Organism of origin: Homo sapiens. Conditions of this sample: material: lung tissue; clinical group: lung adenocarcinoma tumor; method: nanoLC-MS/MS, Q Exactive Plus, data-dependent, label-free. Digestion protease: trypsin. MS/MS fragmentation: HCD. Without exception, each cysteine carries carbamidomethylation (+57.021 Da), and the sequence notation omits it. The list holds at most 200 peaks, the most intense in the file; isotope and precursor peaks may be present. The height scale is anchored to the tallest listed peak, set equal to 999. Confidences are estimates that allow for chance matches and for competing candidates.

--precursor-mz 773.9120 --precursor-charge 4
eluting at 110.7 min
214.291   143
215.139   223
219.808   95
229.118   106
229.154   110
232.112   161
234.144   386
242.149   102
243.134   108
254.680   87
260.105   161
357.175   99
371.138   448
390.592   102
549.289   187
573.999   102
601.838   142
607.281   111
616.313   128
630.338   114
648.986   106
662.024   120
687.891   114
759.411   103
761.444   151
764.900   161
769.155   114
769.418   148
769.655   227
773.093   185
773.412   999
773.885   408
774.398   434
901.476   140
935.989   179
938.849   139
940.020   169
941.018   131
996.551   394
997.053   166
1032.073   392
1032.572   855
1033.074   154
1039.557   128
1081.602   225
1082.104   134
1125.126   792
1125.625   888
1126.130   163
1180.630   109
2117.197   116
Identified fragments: 234.144 y2, 549.289 y5, 761.444 y7, 687.891 y12++, 940.020 y16++, 996.551 y17++, 1032.073 y18++, 1081.602 y19++, 1125.126 y20++, 260.105 b2, 630.338 y6-H2O, 371.138 b3-NH3, 232.112 a2, 769.155 p-H2O++++, 769.418 p-NH3++++, 215.139 internal LE-CO, 229.118 internal LD, 242.149 internal QL, 243.134 internal LE, 357.175 internal LEN, 997.053 y17++ M+1, 1032.572 y18++ M+1, 1033.074 y18++ M+2, 1082.104 y19++ M+1, 1125.625 y20++ M+1, 1126.130 y20++ M+2
Proposed peptides:
1. QMQLENVSVALEFLDRESIKLVSIDSK isolated at M+1: more likely than not, 80%
2. QMQLEN[+0.9840]VSVALEFLDRESIKLVSIDSK: less likely, 5%
3. something else: less likely, 15%
The extra dalton could be deamidation or an isotope peak.
Observed mass: 3091.619 Da (M+1 peak)